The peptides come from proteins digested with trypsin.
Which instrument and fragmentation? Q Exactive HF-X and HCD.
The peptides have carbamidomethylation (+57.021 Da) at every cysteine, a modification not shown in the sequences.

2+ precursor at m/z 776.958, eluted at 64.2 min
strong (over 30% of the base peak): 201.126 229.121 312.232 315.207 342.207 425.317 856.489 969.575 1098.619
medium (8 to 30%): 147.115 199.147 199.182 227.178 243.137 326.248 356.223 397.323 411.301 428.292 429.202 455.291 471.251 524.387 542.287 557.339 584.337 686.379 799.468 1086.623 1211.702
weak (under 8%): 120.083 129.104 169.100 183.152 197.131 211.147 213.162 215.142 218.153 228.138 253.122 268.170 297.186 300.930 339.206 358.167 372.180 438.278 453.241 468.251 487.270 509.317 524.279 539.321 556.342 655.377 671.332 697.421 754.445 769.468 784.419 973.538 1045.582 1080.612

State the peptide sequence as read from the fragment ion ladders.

Precursor m/z = 776.958, charge = 2+, neutral mass = 1551.901 Da.

Series: y; read from: C-terminus; start: water plus a proton (19.018):
y1 147.115: +128.097 = K
y2 218.153: +71.038 = A
y3 315.207: +97.054 = P
y4 428.292: +113.085 = L/I
y5 557.339: +129.047 = E
y6 686.379: +129.040 = E
y7 799.468: +113.089 = L/I
y8 856.489: +57.021 = G
y9 969.575: +113.086 = L/I
y10 1098.619: +129.044 = E
y11 1211.702: +113.083 = L/I
From the final y ion to the full peptide (MH+): 341.21 = a gap (residues unknown)

Stepping through the b ions from the N-terminus, beginning from a proton (1.007):
b2 229.121: +228.114 = tentatively D + L/I, or E + V, order unknown
b3 342.207: +113.086 = L/I
b4 455.291: +113.084 = L/I
b5 584.337: +129.046 = E
b6 697.421: +113.084 = L/I
b7 754.445: +57.024 = G

These steps get as far as <228.114>LLELGLEELPAK, leaving the gaps open. L is written for L/I.

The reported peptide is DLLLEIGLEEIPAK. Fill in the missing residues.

DL weighs 228.111, for the gap of 228.114.
The peptide's calculated mass is 1551.876 Da.

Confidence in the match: 0.99
What each peak is: 147.12 [y1], 218.15 [y2], 315.21 [y3], 428.29 [y4], 557.34 [y5], 686.38 [y6], 799.47 [y7], 856.49 [y8], 969.58 [y9], 1098.62 [y10], 1211.70 [y11], 229.12 [b2], 342.21 [b3], 455.29 [b4], 584.34 [b5], 697.42 [b6], 754.45 [b7], 129.10 [y1-H2O], 539.32 [y5-H2O], 1080.61 [y10-H2O], 201.13 [a2], 556.34 [a5], 169.10 [internal PA], 183.15 [internal IP-CO], 199.18 [internal LL-CO], 211.15 [internal IP], 215.14 [internal LE-CO], 227.18 [internal LL], 243.14 [internal LE], 356.22 [internal LLE], 372.18 [internal LEE], 429.20 [internal GLEE]